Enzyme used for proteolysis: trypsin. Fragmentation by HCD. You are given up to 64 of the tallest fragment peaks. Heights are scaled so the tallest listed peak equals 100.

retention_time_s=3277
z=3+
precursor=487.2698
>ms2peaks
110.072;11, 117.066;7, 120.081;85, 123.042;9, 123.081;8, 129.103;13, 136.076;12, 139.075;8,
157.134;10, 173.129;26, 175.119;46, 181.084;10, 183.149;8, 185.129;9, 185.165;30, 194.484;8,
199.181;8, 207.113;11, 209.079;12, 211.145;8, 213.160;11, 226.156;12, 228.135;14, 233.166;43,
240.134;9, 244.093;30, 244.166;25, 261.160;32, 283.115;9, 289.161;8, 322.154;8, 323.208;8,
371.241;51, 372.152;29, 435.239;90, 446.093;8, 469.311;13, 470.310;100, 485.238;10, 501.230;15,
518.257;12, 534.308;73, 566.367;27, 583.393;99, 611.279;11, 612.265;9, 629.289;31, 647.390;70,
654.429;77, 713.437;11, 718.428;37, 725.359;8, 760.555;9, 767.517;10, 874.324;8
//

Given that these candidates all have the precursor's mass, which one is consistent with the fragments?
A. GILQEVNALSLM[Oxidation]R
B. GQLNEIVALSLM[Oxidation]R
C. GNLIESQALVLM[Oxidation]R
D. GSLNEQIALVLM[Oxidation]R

GSLNEQIALVLM[Oxidation]R, labeled D. The counts of b and y ions that match are 3 for A, 3 for B, 6 for C and 8 for D.

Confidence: 99%
Marked peaks: 117.066 = a2, 175.119 = y1, 240.134 = b3-H2O, 322.154 = y2, 371.241 = y3-CH4SO, 372.152 = NEQ internal, 435.239 = y3, 470.310 = y4-CH4SO, 485.238 = LNEQ internal, 501.230 = b5, 534.308 = y4, 583.393 = y5-CH4SO, 611.279 = b6-H2O, 612.265 = b6-NH3, 629.289 = b6, 647.390 = y5, 654.429 = y6-CH4SO, 718.428 = y6, 767.517 = y7-CH4SO